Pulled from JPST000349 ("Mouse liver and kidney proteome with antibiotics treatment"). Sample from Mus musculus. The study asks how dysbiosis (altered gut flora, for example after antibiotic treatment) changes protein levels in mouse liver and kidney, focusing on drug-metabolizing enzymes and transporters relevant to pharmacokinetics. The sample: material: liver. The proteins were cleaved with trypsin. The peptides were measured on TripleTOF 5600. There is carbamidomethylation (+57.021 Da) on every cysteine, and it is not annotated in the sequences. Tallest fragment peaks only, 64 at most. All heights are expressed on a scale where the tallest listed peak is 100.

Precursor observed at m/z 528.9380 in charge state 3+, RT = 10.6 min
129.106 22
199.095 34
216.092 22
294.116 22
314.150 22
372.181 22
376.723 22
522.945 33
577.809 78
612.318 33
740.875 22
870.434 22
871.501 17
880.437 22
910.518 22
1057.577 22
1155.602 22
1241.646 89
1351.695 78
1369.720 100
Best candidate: SQQSPEGTSHGLTKK
Confidence: 0.90
Molecular formula: C65H109N21O25; Error: +1.1 ppm; Intensity explained: 66%; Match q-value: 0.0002; Protein: ATP-binding cassette sub-family C member 2 (Abcc2, Q8VI47); Taxon: Mus musculus; Neutral mass: 1583.792 Da
Peak assignments: 871.501 y(8) | 1057.577 y(10) | 577.809 y(11)^2 | 1241.646 y(12) | 1369.720 y(13) | 376.723 y(7)-H2O^2 | 910.518 y(9)-H2O | 612.318 y(12)-H2O^2 | 1351.695 y(13)-H2O | 740.875 y(14)-NH3^2